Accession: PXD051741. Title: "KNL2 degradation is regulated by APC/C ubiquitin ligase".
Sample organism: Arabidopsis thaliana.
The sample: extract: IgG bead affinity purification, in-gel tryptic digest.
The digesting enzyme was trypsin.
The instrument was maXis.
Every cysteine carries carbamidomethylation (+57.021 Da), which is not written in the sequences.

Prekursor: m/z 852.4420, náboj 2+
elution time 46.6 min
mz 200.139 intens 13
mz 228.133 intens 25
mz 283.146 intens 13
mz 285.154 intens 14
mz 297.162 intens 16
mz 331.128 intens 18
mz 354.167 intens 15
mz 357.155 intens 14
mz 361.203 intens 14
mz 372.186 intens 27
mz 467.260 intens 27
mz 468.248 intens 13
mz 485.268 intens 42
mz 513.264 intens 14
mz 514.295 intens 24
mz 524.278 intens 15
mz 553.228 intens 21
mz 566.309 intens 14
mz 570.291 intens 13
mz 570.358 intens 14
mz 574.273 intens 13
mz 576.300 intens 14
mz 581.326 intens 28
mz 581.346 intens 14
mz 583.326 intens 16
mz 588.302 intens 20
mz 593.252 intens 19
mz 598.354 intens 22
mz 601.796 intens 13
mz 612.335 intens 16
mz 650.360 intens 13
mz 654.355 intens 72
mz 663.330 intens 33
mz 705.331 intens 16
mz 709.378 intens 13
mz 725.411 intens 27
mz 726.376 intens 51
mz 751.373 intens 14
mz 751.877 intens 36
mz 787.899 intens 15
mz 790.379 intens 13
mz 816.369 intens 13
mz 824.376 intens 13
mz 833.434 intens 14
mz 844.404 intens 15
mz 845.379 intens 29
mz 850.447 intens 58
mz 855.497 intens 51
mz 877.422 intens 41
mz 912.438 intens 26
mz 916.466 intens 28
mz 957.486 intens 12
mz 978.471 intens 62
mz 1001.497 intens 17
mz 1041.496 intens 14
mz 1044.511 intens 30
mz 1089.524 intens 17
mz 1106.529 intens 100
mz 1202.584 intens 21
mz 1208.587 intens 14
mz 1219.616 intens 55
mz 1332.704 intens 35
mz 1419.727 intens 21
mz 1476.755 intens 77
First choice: NIGSLLQTDVSSQVDK - near certain, 99%
Modifications: none; Formula: C71H122N20O28; Precursor mass error: -2.5 ppm; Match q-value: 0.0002; Observed mass: 1702.869 Da; Order taken from the database: N1-I2, D9-V10, S12-Q13, V14-K16
Peak annotations: 200.139 a2+ | 228.133 b2+ | 285.154 b3+ | 361.203 y3+ | 372.186 b4+ | 467.260 b5-H2O+ | 468.248 b5-NH3+ | 485.268 b5+ | 570.358 a6+ | 576.300 y5+ | 581.326 b6-NH3+ | 598.354 b6+ | 601.796 y11-NH3++ | 663.330 y6+ | 709.378 b7-NH3+ | 877.422 y8+ | 978.471 y9+ | 1106.529 y10+ | 1202.584 y11-NH3+ | 1219.616 y11+ | 1332.704 y12+ | 1419.727 y13+ | 1476.755 y14+